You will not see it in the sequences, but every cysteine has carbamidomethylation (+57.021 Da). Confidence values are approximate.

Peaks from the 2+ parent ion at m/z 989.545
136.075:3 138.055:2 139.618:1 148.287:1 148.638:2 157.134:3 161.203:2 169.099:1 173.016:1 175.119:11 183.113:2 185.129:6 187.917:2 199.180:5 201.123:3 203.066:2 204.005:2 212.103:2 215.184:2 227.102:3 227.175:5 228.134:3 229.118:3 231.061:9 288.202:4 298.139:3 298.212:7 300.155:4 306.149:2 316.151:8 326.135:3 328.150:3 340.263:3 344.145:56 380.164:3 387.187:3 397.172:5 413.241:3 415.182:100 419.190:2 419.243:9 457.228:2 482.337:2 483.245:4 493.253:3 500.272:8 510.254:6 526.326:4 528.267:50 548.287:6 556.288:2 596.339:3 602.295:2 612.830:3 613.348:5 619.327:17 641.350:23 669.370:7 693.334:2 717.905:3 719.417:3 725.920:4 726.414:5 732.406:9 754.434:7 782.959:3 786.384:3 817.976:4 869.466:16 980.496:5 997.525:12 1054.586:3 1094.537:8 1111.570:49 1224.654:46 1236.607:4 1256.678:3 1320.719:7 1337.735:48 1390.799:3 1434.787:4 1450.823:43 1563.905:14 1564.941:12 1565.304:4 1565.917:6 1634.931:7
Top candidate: DDIAIILINQHIAEMIR - 0.99
Mods: none
Matched intensity: 84%
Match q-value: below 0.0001
Residues whose order the peaks leave open: none
Explained peaks: internal IA-CO 157.134; y1 175.119; internal IA 185.129; internal II-CO 199.180; internal DI-CO 201.123; a2 203.066; internal II 227.175; internal IN 228.134; internal DI 229.118; b2 231.061; y2 288.202; internal IAI 298.212; internal DIA 300.155; a3 316.151; b3-H2O 326.135; b3 344.145; a4 387.187; b4-H2O 397.172; internal DIAI 413.241; b4 415.182; y3 419.243; internal INQH 493.253; a5 500.272; b5-H2O 510.254; b5 528.267; y4 548.287; y9²⁺ 556.288; y5-NH3 602.295; y10²⁺ 612.830; y5 619.327; b6 641.350; y11²⁺ 669.370; y12²⁺ 725.920; y6 732.406; b7 754.434; y14²⁺ 817.976; y7 869.466; y8-NH3 980.496; y8 997.525; y9-NH3 1094.537; y9 1111.570; y10 1224.654; y11-NH3 1320.719; y11 1337.735; y12 1450.823; y13 1563.905; y14 1634.931

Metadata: Proteolysis was carried out with trypsin. Fragmentation used: HCD.